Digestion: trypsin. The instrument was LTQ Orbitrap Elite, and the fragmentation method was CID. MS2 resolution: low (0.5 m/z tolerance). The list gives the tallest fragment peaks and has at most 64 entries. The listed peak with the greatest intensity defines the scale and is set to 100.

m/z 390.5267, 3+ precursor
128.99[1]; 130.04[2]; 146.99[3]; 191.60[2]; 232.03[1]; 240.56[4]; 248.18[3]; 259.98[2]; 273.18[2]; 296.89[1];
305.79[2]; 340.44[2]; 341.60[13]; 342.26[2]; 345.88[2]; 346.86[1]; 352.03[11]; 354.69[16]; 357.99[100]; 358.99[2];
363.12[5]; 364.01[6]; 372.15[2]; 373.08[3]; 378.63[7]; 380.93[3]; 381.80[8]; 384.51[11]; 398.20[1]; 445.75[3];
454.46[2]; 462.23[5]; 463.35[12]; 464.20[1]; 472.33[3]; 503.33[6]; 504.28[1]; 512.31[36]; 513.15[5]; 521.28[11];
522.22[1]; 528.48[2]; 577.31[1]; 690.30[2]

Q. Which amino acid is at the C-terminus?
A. Lysine [K].

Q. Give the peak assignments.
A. 146.99 (y1) | 191.60 (b3-98^2) | 240.56 (b3^2) | 248.18 (b4-98^2) | 305.79 (b5-98^2) | 354.69 (b5^2) | 357.99 (parent-98^3) | 384.51 (parent-18^3) | 445.75 (b7-18^2) | 463.35 (b8-98^2) | 503.33 (b8-18^2) | 512.31 (b8^2)

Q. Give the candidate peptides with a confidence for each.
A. RRS[Phospho]LDSLDK - 0.90; or RRS[Phospho]LDSIDK - 0.05
Mass alone cannot separate the I and L versions.

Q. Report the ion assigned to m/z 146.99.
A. Peak at m/z 146.99, assigned y1: the last residue (K), charge 1+.

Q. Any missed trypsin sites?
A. 2; cleavage was missed after R1 and R2.